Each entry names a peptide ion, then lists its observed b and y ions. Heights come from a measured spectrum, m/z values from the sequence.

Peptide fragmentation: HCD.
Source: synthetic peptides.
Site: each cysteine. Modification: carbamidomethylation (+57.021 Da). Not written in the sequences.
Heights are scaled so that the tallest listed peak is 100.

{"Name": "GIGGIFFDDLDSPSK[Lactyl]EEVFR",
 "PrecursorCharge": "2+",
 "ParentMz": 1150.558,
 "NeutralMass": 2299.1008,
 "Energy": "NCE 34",
 "mzs": [1902.876,1755.807,1608.739,1493.712,1378.685,1265.601,1150.574,1063.542,966.489,922.430,879.457,807.404,692.377,679.341,550.298,545.308,421.256,398.240,322.187,285.156,228.134,175.119,171.113],
 "intensities": [19,27,38,28,29,55,100,71,8,2,7,2,1,13,17,4,14,7,14,42,21,16,9],
 "assignment": ["y15","y14","y13","y12","y11","y10","y9","y8","y7","b9","y6","b8","b7","y5","y4","b6","y3","b5","y2","b4","b3","y1","b2"]}

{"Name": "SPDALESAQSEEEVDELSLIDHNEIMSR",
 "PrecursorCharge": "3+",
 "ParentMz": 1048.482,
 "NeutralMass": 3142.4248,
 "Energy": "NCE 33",
 "mzs": [1770.869,1671.801,1556.774,1427.731,1387.145,1373.570,1330.603,1314.647,1266.082,1227.615,1222.566,1187.047,1123.018,1114.531,1001.447,986.443,950.459,886.420,836.404,749.361,700.315,657.827,613.283,506.276,484.240,443.714,393.191,371.156,300.119,262.151,185.092,175.119],
 "intensities": [11,19,21,20,11,13,11,74,28,33,23,18,18,64,91,12,15,90,14,33,10,10,25,18,56,15,27,91,100,12,17,30],
 "assignment": ["y15","y14","y13","y12","y24(2+)","b13","y23(2+)","y11","y22(2+)","y10","y21(2+)","y20(2+)","y19(2+)","y9","y8","b10","y16(2+)","y7","y14(2+)","y6","b7","y11(2+)","b6","y4","b5","y7(2+)","y3","b4","b3","y2","b2","y1"]}

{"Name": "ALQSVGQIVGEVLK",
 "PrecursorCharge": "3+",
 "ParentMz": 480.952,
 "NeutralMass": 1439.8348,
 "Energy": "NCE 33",
 "mzs": [942.562,757.482,684.367,644.398,545.329,499.287,488.308,400.219,359.265,313.187,260.197,185.128,147.113],
 "intensities": [12,24,11,71,100,10,5,7,15,17,33,62,21],
 "assignment": ["y9","y7","b7","y6","y5","b5","y4","b4","y3","b3","y2","b2","y1"]}

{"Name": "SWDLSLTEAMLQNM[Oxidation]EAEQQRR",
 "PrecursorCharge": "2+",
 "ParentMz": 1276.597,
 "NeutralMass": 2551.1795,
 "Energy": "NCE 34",
 "mzs": [1489.699,875.404,589.262,502.230,389.146,274.119,175.119],
 "intensities": [17,28,15,100,80,42,31],
 "assignment": ["b13","y14(2+)","b5","b4","b3","b2","y1"]}

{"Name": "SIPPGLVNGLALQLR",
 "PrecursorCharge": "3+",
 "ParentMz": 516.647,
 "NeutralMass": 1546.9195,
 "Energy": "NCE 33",
 "mzs": [1250.758,1153.705,983.600,884.531,770.488,713.467,674.409,625.883,600.383,529.346,452.250,416.262,300.695,288.203,201.123,175.119],
 "intensities": [5,7,6,20,18,6,57,15,100,57,7,36,5,13,22,23],
 "assignment": ["y12","y11","y9","y8","y7","y6","y13(2+)","y12(2+)","y5","y4","b5","y3","y5(2+)","y2","b2","y1"]}

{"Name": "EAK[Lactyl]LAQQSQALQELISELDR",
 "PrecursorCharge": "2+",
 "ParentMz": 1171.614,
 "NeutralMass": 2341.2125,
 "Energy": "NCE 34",
 "mzs": [1942.024,1828.940,1757.903,1629.844,1501.786,1414.754,1286.695,1215.658,1102.574,1084.558,974.515,845.473,841.441,732.389,713.383,619.305,585.324,532.273,514.287,403.230,401.203,290.146,201.087,175.119],
 "intensities": [6,18,20,27,48,22,37,35,30,7,21,28,4,26,6,66,11,9,8,19,100,9,4,38],
 "assignment": ["y17","y16","y15","y14","y13","y12","y11","y10","y9","b19(2+)","y8","y7","b7","y6","b6","y5","b5","y4","b4","y3","b3","y2","b2","y1"]}

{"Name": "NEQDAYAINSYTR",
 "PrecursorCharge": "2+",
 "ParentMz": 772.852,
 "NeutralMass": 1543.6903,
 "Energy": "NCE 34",
 "mzs": [1301.612,1173.553,1058.526,987.489,824.426,753.389,640.305,439.230,244.093,175.119],
 "intensities": [14,47,57,77,100,59,45,10,26,66],
 "assignment": ["y11","y10","y9","y8","y7","y6","y5","y3","b2","y1"]}

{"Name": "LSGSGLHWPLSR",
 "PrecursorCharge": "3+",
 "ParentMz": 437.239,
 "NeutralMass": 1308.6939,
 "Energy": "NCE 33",
 "mzs": [1052.564,965.532,908.510,795.426,658.367,652.341,598.812,555.296,526.785,483.269,472.288,454.759,402.198,398.217,375.235,329.687,262.151,258.145,236.648,201.123,175.119],
 "intensities": [1,4,3,38,73,1,18,9,5,3,100,1,2,21,4,1,5,1,1,7,16],
 "assignment": ["y9","y8","y7","y6","y5","b7","y11(2+)","y10(2+)","y9(2+)","y8(2+)","y4","y7(2+)","b5","y6(2+)","y3","y5(2+)","y2","b3","y4(2+)","b2","y1"]}

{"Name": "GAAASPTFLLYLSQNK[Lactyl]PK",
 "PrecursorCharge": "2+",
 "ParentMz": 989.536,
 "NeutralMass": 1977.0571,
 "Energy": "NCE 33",
 "mzs": [1620.900,1275.731,1162.647,1049.563,886.499,773.415,686.383,444.282,358.172,271.140,244.166,200.103,147.113,136.074,129.066],
 "intensities": [66,43,70,100,76,73,29,24,23,30,42,68,53,80,19],
 "assignment": ["y13","y10","y9","y8","y7","y6","y5","y3","b5","b4","y2","b3","y1","imm. Y","b2"]}

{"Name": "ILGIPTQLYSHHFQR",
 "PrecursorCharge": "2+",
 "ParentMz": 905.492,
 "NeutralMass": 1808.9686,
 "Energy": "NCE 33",
 "mzs": [1583.808,1413.702,1316.649,1215.602,1087.543,974.459,811.396,724.364,707.355,608.305,587.305,544.275,450.246,303.178,284.197,227.175,175.119],
 "intensities": [8,100,8,8,17,26,20,10,24,3,10,2,7,5,65,31,16],
 "assignment": ["y13","y11","y10","y9","y8","y7","y6","y5","y11(2+)","y9(2+)","y4","y8(2+)","y3","y2","b3","b2","y1"]}

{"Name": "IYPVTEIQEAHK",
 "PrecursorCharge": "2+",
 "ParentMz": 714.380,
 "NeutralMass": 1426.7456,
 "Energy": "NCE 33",
 "mzs": [1151.605,1073.551,1054.553,955.484,725.394,612.310,576.306,355.209,284.172,277.155,147.113],
 "intensities": [52,24,26,100,24,15,52,10,12,18,68],
 "assignment": ["y10","b9","y9","y8","y6","y5","y10(2+)","y3","y2","b2","y1"]}

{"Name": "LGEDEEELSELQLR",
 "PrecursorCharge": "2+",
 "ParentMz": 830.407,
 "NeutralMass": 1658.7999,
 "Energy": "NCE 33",
 "mzs": [1546.723,1360.659,1245.632,1116.589,987.547,858.504,802.310,745.420,673.268,658.388,544.225,529.346,416.262,415.182,300.155,288.203,175.119,171.113],
 "intensities": [16,38,31,83,88,82,7,100,6,33,10,28,26,20,13,51,57,23],
 "assignment": ["y13","y11","y10","y9","y8","y7","b7","y6","b6","y5","b5","y4","y3","b4","b3","y2","y1","b2"]}

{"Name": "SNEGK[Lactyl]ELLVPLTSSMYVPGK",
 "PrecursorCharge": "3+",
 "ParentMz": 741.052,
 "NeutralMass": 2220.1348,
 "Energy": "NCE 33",
 "mzs": [1179.608,1082.555,1042.542,969.471,943.473,868.423,830.389,781.391,717.305,694.359,590.308,588.262,563.319,400.255,388.146,359.156,331.125,301.187,204.134,202.082,147.113],
 "intensities": [23,8,14,29,18,13,20,8,17,3,13,4,5,13,5,3,3,100,15,5,16],
 "assignment": ["y11","y10","b9","y9","b8","y8","b7","y7","b6","y6","y11(2+)","b5","y5","y4","b4","b6(2+)","b3","y3","y2","b2","y1"]}

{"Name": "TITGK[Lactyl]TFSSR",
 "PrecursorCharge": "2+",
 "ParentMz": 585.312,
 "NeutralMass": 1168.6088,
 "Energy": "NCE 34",
 "mzs": [1068.568,955.484,854.437,797.415,597.299,496.251,478.246,427.722,399.211,349.183,316.187,262.151,215.139,175.119],
 "intensities": [1,100,32,9,29,11,2,1,2,5,2,2,20,7],
 "assignment": ["y9","y8","y7","y6","y5","y4","y8(2+)","y7(2+)","y6(2+)","y3","b3","y2","b2","y1"]}